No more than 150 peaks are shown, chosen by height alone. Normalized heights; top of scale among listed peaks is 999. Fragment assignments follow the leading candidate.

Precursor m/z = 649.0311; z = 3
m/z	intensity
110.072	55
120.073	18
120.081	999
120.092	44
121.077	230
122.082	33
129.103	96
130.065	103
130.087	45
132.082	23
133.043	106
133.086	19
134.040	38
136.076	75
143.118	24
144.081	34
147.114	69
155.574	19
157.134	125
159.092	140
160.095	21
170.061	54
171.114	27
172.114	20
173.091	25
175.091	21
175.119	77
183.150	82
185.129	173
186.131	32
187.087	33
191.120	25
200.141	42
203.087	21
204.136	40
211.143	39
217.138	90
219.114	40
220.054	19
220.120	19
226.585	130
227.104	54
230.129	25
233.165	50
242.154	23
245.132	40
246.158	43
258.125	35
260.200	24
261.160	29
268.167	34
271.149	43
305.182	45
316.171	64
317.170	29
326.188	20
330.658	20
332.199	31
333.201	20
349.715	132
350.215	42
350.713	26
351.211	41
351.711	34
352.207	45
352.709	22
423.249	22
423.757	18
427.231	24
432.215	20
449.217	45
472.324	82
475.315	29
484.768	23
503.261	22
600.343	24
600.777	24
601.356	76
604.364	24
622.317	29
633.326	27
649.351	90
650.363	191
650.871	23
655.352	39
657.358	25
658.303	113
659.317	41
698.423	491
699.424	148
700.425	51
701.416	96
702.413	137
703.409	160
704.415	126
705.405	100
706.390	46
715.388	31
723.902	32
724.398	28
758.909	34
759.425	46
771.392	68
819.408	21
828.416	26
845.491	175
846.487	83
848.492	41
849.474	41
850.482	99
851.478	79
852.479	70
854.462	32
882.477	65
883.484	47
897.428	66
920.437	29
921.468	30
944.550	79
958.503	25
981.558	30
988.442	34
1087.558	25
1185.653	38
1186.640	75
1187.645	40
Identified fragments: 120.081: immonium F, 185.129: b2, 157.134: a2, 705.405: b13-H2O 2+, 129.103: y1-H2O, 147.114: y1, 882.477: y8, 316.171: b3, 110.072: immonium H, 883.484: y8 isotope, 130.087: y1-NH3, 305.182: y3, 204.136: y2, 655.352: y6, 1185.653: y11, 758.909: y14 2+, 186.131: b2 isotope, 332.199: internal-LAF, 981.558: y9
Candidate sequences:
1) LAMLAFLGFVVQHNVTGK [99%]
Precursor error: +3.1 ppm
Share of listed intensity explained: 26%
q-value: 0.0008
Precursor neutral mass: 1944.071 Da
Residues whose order the peaks leave open: L1-A2, A5-L7, G8-F9, V11-Q12, H13-V15

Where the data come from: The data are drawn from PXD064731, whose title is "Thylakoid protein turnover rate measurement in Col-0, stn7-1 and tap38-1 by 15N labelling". Sample: Arabidopsis thaliana. Proteolytic enzyme: trypsin. Fragmentation: HCD; instrument: Orbitrap Exploris 240.